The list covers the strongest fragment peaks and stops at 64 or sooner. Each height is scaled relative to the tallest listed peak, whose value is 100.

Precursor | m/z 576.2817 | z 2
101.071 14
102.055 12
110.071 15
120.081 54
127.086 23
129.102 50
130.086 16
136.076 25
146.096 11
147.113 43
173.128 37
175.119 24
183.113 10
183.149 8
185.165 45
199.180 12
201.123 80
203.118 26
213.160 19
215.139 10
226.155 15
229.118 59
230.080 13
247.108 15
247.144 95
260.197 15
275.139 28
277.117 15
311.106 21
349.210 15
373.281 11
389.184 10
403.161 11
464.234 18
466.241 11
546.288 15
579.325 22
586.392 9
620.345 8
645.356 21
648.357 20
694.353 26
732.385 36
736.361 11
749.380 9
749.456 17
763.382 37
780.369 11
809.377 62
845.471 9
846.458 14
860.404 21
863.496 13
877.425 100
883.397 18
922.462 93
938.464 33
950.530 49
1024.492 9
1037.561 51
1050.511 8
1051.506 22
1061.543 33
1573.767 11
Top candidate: (+26)-TFNDALDTTK
Match confidence: 0.75
Could also be: anything else - 0.25
Precursor neutral mass: 1150.549 Da
Annotated peaks:
101.071 14 ?
102.055 12 ?
110.071 15 ?
120.081 54 immonium F
127.086 23 ?
129.102 50 y1-18
130.086 16 y1-17
136.076 25 ?
146.096 11 ?
147.113 43 y1
173.128 37 ?
175.119 24 ?
183.113 10 ?
183.149 8 ?
185.165 45 ?
199.180 12 ?
201.123 80 ?
203.118 26 ?
213.160 19 ?
215.139 10 ?
226.155 15 ?
229.118 59 ?
230.080 13 ?
247.108 15 ?
247.144 95 a2
260.197 15 ?
275.139 28 b2
277.117 15 ?
311.106 21 ?
349.210 15 y3
373.281 11 ?
389.184 10 b3
403.161 11 ?
464.234 18 y4
466.241 11 ?
546.288 15 ?
579.325 22 ?
586.392 9 ?
620.345 8 ?
645.356 21 ?
648.357 20 y6
694.353 26 ?
732.385 36 ?
736.361 11 ?
749.380 9 ?
749.456 17 ?
763.382 37 y7
780.369 11 ?
809.377 62 ?
845.471 9 ?
846.458 14 ?
860.404 21 y8-17
863.496 13 ?
877.425 100 y8
883.397 18 ?
922.462 93 ?
938.464 33 ?
950.530 49 ?
1024.492 9 y9
1037.561 51 ?
1050.511 8 ?
1051.506 22 ?
1061.543 33 ?
1573.767 11 ?

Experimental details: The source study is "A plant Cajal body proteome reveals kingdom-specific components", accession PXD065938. Sample from Nicotiana benthamiana. Sample conditions: material: leaf nuclear fractions and isolated Cajal bodies; extract: fluorescence-activated sorted nuclei and particles, crosslink reversed; method: label-free, Orbitrap Exploris 480, top20 HCD; pooled peak list. Proteolysis was carried out with trypsin. The software merged each recognised isotope cluster into one peak at charge 1.